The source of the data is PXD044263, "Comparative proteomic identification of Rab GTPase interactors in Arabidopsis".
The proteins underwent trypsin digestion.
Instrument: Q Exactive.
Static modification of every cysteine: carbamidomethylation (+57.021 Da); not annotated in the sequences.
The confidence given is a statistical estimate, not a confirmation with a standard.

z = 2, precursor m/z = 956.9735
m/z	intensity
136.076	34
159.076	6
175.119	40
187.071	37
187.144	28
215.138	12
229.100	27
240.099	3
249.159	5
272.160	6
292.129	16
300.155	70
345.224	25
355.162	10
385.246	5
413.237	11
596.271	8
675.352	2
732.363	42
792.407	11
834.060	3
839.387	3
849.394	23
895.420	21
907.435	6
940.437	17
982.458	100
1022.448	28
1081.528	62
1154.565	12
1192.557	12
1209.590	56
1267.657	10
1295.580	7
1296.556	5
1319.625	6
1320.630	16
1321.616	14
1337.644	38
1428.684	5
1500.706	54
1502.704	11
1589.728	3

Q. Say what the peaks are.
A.
y(1): 175.119
y(3): 345.224
y(7): 732.363
y(8): 895.420
y(9): 982.458
y(10): 1081.528
y(11): 1209.590
y(12): 1337.644
y(13): 1500.706
b(2): 187.071
b(3): 300.155
b(4): 413.237
y(11)-NH3: 1192.557
y(12)-H2O: 1319.625
a(2): 159.076
a(3): 272.160
a(4): 385.246
YQ internal: 292.129
Imm-Y: 136.076

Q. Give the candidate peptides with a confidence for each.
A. GELLYQQVSYGNSEGIR
Confidence in the match: 99%

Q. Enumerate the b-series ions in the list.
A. b2, b3 and b4.

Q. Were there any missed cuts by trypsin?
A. Zero.